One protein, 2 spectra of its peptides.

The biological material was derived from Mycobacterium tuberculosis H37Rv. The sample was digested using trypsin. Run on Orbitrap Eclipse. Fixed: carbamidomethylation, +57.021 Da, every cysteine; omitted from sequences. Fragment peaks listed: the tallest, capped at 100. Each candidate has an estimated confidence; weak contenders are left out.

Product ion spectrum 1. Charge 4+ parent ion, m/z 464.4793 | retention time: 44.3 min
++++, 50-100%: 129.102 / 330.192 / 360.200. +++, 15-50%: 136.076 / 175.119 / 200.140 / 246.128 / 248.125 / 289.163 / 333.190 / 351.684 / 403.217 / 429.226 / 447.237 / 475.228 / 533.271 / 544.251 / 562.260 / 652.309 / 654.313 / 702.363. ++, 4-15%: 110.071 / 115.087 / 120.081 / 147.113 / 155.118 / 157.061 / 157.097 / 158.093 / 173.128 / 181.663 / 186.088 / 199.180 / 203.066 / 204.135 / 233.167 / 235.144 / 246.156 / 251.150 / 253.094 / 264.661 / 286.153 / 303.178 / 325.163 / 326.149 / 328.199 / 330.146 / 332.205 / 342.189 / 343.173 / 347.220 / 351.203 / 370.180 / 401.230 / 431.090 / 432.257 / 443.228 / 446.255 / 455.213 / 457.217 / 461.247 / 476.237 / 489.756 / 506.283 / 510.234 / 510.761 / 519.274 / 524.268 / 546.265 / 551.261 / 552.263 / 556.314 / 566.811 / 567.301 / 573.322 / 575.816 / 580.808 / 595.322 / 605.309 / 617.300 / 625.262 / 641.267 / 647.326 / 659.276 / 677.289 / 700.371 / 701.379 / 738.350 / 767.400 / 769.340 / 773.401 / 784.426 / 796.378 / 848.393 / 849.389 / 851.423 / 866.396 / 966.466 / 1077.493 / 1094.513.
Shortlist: {"AKQDLLDHGSIDSDGQR": "high, 99%"}
What each peak is:
ion	m/z
y3	360.200
y1	175.119
y4	475.228
y5	562.260
b10(2+)	533.271
b2	200.140
y5-H2O	544.251
y4-H2O	457.217
b10-H2O(2+)	524.268
b4	443.228
immonium H	110.071
y2	303.178
y2-NH3	286.153
b9(2+)	489.756
b3	328.199
y6-H2O	659.276
y1-NH3	158.093
y3-NH3	343.173
b12(2+)	647.326
y6	677.289
b5	556.314
y3-H2O	342.189
b8(2+)	461.247
b7	784.426
y6-H2O(2+)	330.146
b7-NH3	767.400
b11-H2O(2+)	580.808

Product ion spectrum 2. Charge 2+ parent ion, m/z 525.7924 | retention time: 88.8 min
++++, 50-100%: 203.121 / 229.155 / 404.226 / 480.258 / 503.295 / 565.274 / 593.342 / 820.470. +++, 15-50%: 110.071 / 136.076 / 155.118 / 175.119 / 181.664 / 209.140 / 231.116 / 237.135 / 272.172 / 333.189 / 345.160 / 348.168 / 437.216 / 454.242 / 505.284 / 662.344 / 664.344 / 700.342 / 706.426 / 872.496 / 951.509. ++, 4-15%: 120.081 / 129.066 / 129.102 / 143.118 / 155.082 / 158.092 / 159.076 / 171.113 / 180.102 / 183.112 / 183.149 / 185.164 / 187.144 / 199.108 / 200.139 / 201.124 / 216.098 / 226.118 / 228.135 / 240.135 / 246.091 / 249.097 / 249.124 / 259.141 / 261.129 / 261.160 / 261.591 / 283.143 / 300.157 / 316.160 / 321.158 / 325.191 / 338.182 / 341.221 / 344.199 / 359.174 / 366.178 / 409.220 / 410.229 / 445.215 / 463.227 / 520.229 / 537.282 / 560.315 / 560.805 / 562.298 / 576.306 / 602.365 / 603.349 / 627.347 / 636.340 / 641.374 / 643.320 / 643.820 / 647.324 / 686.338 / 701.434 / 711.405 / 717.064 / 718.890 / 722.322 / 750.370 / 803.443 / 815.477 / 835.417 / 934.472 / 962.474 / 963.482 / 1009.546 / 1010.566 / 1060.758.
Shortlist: {"VMNLIAAYR": "high, 99%"}
What each peak is:
ion	m/z
y7	820.470
y5	593.342
y4	480.258
a2	203.121
y1	175.119
b3	345.160
y6	706.426
b2	231.116
y8	951.509
immonium Y	136.076
y3	409.220
y4-NH3	463.227
int MNL	359.174
y2-NH3	321.158
y1-NH3	158.092
int NLI	341.221
y7-NH3	803.443
y2	338.182
Probably co-isolated: HVEAQVIADQHGNVVVAGTR, 4+, precursor 525.78. Ions: b2 237.135, y3 333.189, b3 366.178, y4 404.226, b4 437.216, y5 503.295, b5 565.274, y6 602.365, b6 664.344, y7 701.434, y8 815.477, y9 872.496

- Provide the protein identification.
  Multifunctional 2-oxoglutarate metabolism enzyme (kgd, P9WIS5).

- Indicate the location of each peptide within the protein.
  VMNLIAAYR (372-380), AKQDLLDHGSIDSDGQR (621-637).

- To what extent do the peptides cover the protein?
  26 of 1231 residues (2%).